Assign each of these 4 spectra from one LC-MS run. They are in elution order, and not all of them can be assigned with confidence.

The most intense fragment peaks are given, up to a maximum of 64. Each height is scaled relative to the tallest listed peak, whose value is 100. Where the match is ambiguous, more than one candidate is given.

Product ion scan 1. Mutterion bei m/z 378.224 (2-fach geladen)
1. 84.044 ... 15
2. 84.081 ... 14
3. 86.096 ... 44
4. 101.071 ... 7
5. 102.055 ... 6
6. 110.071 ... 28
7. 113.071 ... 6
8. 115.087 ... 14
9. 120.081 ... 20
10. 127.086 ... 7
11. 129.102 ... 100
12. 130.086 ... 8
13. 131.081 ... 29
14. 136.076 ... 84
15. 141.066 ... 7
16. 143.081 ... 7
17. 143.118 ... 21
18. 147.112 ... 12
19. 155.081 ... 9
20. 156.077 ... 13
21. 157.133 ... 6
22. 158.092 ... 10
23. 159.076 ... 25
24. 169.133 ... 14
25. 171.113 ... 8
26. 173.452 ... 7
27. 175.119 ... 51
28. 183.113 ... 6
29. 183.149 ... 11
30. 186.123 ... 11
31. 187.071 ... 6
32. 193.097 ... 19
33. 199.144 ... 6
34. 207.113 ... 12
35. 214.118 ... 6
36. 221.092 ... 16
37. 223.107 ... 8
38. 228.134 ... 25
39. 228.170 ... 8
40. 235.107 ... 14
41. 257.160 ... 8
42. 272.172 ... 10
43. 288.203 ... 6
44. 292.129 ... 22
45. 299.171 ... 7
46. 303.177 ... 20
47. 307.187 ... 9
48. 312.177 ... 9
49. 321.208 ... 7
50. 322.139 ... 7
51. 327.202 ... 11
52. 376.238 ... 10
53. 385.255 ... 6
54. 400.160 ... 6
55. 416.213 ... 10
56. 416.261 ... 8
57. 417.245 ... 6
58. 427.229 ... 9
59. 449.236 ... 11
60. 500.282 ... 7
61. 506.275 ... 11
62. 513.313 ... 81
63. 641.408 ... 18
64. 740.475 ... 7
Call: LEPAVAR [less likely, 10%]; alternatively AAPVELR [less likely, 5%]; alternatively LPEAVAR [less likely, 5%]
Ion assignments (best match):
1. 84.044 ... 15 = imm(E-H2O)
2. 84.081 ... 14 = n/a
3. 86.096 ... 44 = imm(L/I)
4. 101.071 ... 7 = n/a
5. 102.055 ... 6 = imm(E)
6. 110.071 ... 28 = n/a
7. 113.071 ... 6 = n/a
8. 115.087 ... 14 = n/a
9. 120.081 ... 20 = n/a
10. 127.086 ... 7 = n/a
11. 129.102 ... 100 = n/a
12. 130.086 ... 8 = n/a
13. 131.081 ... 29 = n/a
14. 136.076 ... 84 = n/a
15. 141.066 ... 7 = n/a
16. 143.081 ... 7 = n/a
17. 143.118 ... 21 = n/a
18. 147.112 ... 12 = n/a
19. 155.081 ... 9 = n/a
20. 156.077 ... 13 = n/a
21. 157.133 ... 6 = n/a
22. 158.092 ... 10 = y1-NH3
23. 159.076 ... 25 = n/a
24. 169.133 ... 14 = n/a
25. 171.113 ... 8 = n/a
26. 173.452 ... 7 = n/a
27. 175.119 ... 51 = y1
28. 183.113 ... 6 = n/a
29. 183.149 ... 11 = n/a
30. 186.123 ... 11 = n/a
31. 187.071 ... 6 = n/a
32. 193.097 ... 19 = n/a
33. 199.144 ... 6 = n/a
34. 207.113 ... 12 = n/a
35. 214.118 ... 6 = n/a
36. 221.092 ... 16 = n/a
37. 223.107 ... 8 = n/a
38. 228.134 ... 25 = n/a
39. 228.170 ... 8 = n/a
40. 235.107 ... 14 = n/a
41. 257.160 ... 8 = y5^2
42. 272.172 ... 10 = n/a
43. 288.203 ... 6 = n/a
44. 292.129 ... 22 = n/a
45. 299.171 ... 7 = n/a
46. 303.177 ... 20 = n/a
47. 307.187 ... 9 = n/a
48. 312.177 ... 9 = n/a
49. 321.208 ... 7 = n/a
50. 322.139 ... 7 = n/a
51. 327.202 ... 11 = n/a
52. 376.238 ... 10 = n/a
53. 385.255 ... 6 = n/a
54. 400.160 ... 6 = n/a
55. 416.213 ... 10 = n/a
56. 416.261 ... 8 = y4
57. 417.245 ... 6 = n/a
58. 427.229 ... 9 = n/a
59. 449.236 ... 11 = n/a
60. 500.282 ... 7 = n/a
61. 506.275 ... 11 = n/a
62. 513.313 ... 81 = y5
63. 641.408 ... 18 = n/a
64. 740.475 ... 7 = n/a
Probably co-isolated: TGYAVKPIAGR, charge 3, m/z 378.22; its peaks: 159.076 is b2; 303.177 is y3; 322.139 is b3; 641.408 is y6; 740.475 is y7

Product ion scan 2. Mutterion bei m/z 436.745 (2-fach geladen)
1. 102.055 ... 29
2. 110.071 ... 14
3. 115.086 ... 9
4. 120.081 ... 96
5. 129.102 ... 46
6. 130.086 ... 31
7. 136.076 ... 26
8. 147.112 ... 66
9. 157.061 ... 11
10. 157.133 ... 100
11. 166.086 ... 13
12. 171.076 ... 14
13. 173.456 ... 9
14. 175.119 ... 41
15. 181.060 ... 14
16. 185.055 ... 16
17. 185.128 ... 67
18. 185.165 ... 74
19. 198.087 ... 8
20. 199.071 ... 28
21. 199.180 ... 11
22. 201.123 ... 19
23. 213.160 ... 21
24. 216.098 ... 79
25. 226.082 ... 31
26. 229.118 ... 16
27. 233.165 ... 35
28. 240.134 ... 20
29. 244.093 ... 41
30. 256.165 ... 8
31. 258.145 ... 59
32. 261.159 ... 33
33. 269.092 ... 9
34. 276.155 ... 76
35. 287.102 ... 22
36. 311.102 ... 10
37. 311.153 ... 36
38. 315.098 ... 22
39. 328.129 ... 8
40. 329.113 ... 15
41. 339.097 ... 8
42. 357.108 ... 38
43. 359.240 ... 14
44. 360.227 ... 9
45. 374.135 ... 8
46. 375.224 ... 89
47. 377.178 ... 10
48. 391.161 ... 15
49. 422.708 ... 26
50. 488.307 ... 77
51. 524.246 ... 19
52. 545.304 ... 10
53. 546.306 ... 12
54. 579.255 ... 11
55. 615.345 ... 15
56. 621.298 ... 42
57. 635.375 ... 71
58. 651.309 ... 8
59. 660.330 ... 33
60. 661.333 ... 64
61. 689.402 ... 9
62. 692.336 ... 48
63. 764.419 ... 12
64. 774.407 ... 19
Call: VIDADALR [about even, 60%]
Ion assignments:
1. 102.055 ... 29 = n/a
2. 110.071 ... 14 = n/a
3. 115.086 ... 9 = n/a
4. 120.081 ... 96 = n/a
5. 129.102 ... 46 = n/a
6. 130.086 ... 31 = n/a
7. 136.076 ... 26 = n/a
8. 147.112 ... 66 = n/a
9. 157.061 ... 11 = n/a
10. 157.133 ... 100 = n/a
11. 166.086 ... 13 = n/a
12. 171.076 ... 14 = n/a
13. 173.456 ... 9 = n/a
14. 175.119 ... 41 = y1
15. 181.060 ... 14 = n/a
16. 185.055 ... 16 = n/a
17. 185.128 ... 67 = n/a
18. 185.165 ... 74 = a2
19. 198.087 ... 8 = n/a
20. 199.071 ... 28 = n/a
21. 199.180 ... 11 = n/a
22. 201.123 ... 19 = n/a
23. 213.160 ... 21 = b2
24. 216.098 ... 79 = n/a
25. 226.082 ... 31 = n/a
26. 229.118 ... 16 = n/a
27. 233.165 ... 35 = n/a
28. 240.134 ... 20 = n/a
29. 244.093 ... 41 = n/a
30. 256.165 ... 8 = n/a
31. 258.145 ... 59 = n/a
32. 261.159 ... 33 = n/a
33. 269.092 ... 9 = n/a
34. 276.155 ... 76 = n/a
35. 287.102 ... 22 = n/a
36. 311.102 ... 10 = n/a
37. 311.153 ... 36 = n/a
38. 315.098 ... 22 = n/a
39. 328.129 ... 8 = n/a
40. 329.113 ... 15 = n/a
41. 339.097 ... 8 = n/a
42. 357.108 ... 38 = n/a
43. 359.240 ... 14 = y3
44. 360.227 ... 9 = n/a
45. 374.135 ... 8 = n/a
46. 375.224 ... 89 = n/a
47. 377.178 ... 10 = n/a
48. 391.161 ... 15 = n/a
49. 422.708 ... 26 = n/a
50. 488.307 ... 77 = n/a
51. 524.246 ... 19 = n/a
52. 545.304 ... 10 = y5
53. 546.306 ... 12 = n/a
54. 579.255 ... 11 = n/a
55. 615.345 ... 15 = n/a
56. 621.298 ... 42 = n/a
57. 635.375 ... 71 = n/a
58. 651.309 ... 8 = n/a
59. 660.330 ... 33 = y6
60. 661.333 ... 64 = n/a
61. 689.402 ... 9 = n/a
62. 692.336 ... 48 = n/a
63. 764.419 ... 12 = n/a
64. 774.407 ... 19 = n/a

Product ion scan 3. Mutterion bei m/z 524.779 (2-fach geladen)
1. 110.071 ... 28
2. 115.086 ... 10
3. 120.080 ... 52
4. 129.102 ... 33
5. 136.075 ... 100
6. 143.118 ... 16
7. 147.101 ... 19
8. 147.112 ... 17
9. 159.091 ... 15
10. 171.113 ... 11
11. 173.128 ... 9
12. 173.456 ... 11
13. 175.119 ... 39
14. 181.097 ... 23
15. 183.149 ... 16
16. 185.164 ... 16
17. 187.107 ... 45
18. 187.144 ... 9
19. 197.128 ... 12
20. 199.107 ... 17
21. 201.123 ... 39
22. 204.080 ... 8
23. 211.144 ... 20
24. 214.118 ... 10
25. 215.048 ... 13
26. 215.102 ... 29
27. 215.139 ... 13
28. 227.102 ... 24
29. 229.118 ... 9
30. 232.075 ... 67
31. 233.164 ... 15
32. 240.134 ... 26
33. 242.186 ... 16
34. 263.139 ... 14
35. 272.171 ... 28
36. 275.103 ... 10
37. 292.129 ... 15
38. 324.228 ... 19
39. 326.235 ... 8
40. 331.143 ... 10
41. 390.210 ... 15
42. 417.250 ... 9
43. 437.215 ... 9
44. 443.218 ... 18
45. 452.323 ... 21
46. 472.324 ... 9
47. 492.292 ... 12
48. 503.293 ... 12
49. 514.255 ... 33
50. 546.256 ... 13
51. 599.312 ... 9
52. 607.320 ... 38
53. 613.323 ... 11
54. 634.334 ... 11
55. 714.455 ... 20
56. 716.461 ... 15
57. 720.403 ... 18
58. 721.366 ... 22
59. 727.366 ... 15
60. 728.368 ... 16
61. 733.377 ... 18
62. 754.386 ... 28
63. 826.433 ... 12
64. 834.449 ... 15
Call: DVLSMISAGR [highly likely, 85%]
Mods: none
Ion assignments:
1. 110.071 ... 28 = n/a
2. 115.086 ... 10 = n/a
3. 120.080 ... 52 = n/a
4. 129.102 ... 33 = n/a
5. 136.075 ... 100 = n/a
6. 143.118 ... 16 = n/a
7. 147.101 ... 19 = n/a
8. 147.112 ... 17 = n/a
9. 159.091 ... 15 = n/a
10. 171.113 ... 11 = n/a
11. 173.128 ... 9 = n/a
12. 173.456 ... 11 = n/a
13. 175.119 ... 39 = y1
14. 181.097 ... 23 = n/a
15. 183.149 ... 16 = n/a
16. 185.164 ... 16 = n/a
17. 187.107 ... 45 = a2
18. 187.144 ... 9 = n/a
19. 197.128 ... 12 = n/a
20. 199.107 ... 17 = n/a
21. 201.123 ... 39 = n/a
22. 204.080 ... 8 = n/a
23. 211.144 ... 20 = n/a
24. 214.118 ... 10 = n/a
25. 215.048 ... 13 = n/a
26. 215.102 ... 29 = b2
27. 215.139 ... 13 = n/a
28. 227.102 ... 24 = n/a
29. 229.118 ... 9 = n/a
30. 232.075 ... 67 = n/a
31. 233.164 ... 15 = n/a
32. 240.134 ... 26 = n/a
33. 242.186 ... 16 = n/a
34. 263.139 ... 14 = n/a
35. 272.171 ... 28 = n/a
36. 275.103 ... 10 = n/a
37. 292.129 ... 15 = n/a
38. 324.228 ... 19 = n/a
39. 326.235 ... 8 = n/a
40. 331.143 ... 10 = n/a
41. 390.210 ... 15 = y4
42. 417.250 ... 9 = n/a
43. 437.215 ... 9 = n/a
44. 443.218 ... 18 = n/a
45. 452.323 ... 21 = n/a
46. 472.324 ... 9 = n/a
47. 492.292 ... 12 = n/a
48. 503.293 ... 12 = y5
49. 514.255 ... 33 = n/a
50. 546.256 ... 13 = b5
51. 599.312 ... 9 = n/a
52. 607.320 ... 38 = n/a
53. 613.323 ... 11 = n/a
54. 634.334 ... 11 = y6
55. 714.455 ... 20 = n/a
56. 716.461 ... 15 = n/a
57. 720.403 ... 18 = n/a
58. 721.366 ... 22 = y7
59. 727.366 ... 15 = n/a
60. 728.368 ... 16 = b7-H2O
61. 733.377 ... 18 = n/a
62. 754.386 ... 28 = n/a
63. 826.433 ... 12 = n/a
64. 834.449 ... 15 = y8

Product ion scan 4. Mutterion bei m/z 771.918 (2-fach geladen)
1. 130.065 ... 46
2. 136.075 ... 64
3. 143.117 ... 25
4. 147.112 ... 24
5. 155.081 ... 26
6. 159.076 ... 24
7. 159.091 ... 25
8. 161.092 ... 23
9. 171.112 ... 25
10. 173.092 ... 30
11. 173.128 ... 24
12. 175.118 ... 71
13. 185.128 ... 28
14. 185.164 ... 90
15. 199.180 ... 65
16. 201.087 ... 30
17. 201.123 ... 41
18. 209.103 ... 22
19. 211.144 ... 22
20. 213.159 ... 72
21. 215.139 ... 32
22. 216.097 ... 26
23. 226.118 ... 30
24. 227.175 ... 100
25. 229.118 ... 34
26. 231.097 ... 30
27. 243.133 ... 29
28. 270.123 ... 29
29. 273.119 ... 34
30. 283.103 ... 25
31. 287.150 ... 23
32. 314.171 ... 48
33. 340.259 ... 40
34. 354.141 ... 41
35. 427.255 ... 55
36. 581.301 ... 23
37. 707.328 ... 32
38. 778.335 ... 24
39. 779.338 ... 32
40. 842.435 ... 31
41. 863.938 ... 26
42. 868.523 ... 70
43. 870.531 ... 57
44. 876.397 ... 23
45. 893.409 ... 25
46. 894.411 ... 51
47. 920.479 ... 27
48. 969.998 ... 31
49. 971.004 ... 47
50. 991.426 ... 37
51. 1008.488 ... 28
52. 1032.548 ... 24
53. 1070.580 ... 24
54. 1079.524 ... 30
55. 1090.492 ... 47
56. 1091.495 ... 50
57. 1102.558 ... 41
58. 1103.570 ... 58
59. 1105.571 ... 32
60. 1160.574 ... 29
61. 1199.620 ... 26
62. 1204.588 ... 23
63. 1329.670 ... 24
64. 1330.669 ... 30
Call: LLLIVDEVQAGC[+57.0215]GR [highly likely, 90%]
Mods: carbamidomethylation on C12
Ion assignments:
1. 130.065 ... 46 = n/a
2. 136.075 ... 64 = n/a
3. 143.117 ... 25 = n/a
4. 147.112 ... 24 = n/a
5. 155.081 ... 26 = n/a
6. 159.076 ... 24 = n/a
7. 159.091 ... 25 = n/a
8. 161.092 ... 23 = n/a
9. 171.112 ... 25 = n/a
10. 173.092 ... 30 = n/a
11. 173.128 ... 24 = n/a
12. 175.118 ... 71 = y1
13. 185.128 ... 28 = n/a
14. 185.164 ... 90 = n/a
15. 199.180 ... 65 = a2
16. 201.087 ... 30 = n/a
17. 201.123 ... 41 = n/a
18. 209.103 ... 22 = n/a
19. 211.144 ... 22 = n/a
20. 213.159 ... 72 = n/a
21. 215.139 ... 32 = n/a
22. 216.097 ... 26 = n/a
23. 226.118 ... 30 = n/a
24. 227.175 ... 100 = b2
25. 229.118 ... 34 = n/a
26. 231.097 ... 30 = n/a
27. 243.133 ... 29 = n/a
28. 270.123 ... 29 = n/a
29. 273.119 ... 34 = n/a
30. 283.103 ... 25 = n/a
31. 287.150 ... 23 = n/a
32. 314.171 ... 48 = n/a
33. 340.259 ... 40 = b3
34. 354.141 ... 41 = n/a
35. 427.255 ... 55 = n/a
36. 581.301 ... 23 = n/a
37. 707.328 ... 32 = n/a
38. 778.335 ... 24 = n/a
39. 779.338 ... 32 = n/a
40. 842.435 ... 31 = n/a
41. 863.938 ... 26 = n/a
42. 868.523 ... 70 = n/a
43. 870.531 ... 57 = n/a
44. 876.397 ... 23 = y8
45. 893.409 ... 25 = n/a
46. 894.411 ... 51 = n/a
47. 920.479 ... 27 = n/a
48. 969.998 ... 31 = n/a
49. 971.004 ... 47 = n/a
50. 991.426 ... 37 = y9
51. 1008.488 ... 28 = n/a
52. 1032.548 ... 24 = n/a
53. 1070.580 ... 24 = n/a
54. 1079.524 ... 30 = n/a
55. 1090.492 ... 47 = y10
56. 1091.495 ... 50 = y10 iso1
57. 1102.558 ... 41 = n/a
58. 1103.570 ... 58 = n/a
59. 1105.571 ... 32 = n/a
60. 1160.574 ... 29 = n/a
61. 1199.620 ... 26 = n/a
62. 1204.588 ... 23 = n/a
63. 1329.670 ... 24 = n/a
64. 1330.669 ... 30 = n/a

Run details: Digestion: trypsin. Fragmentation: HCD; instrument: Orbitrap Fusion.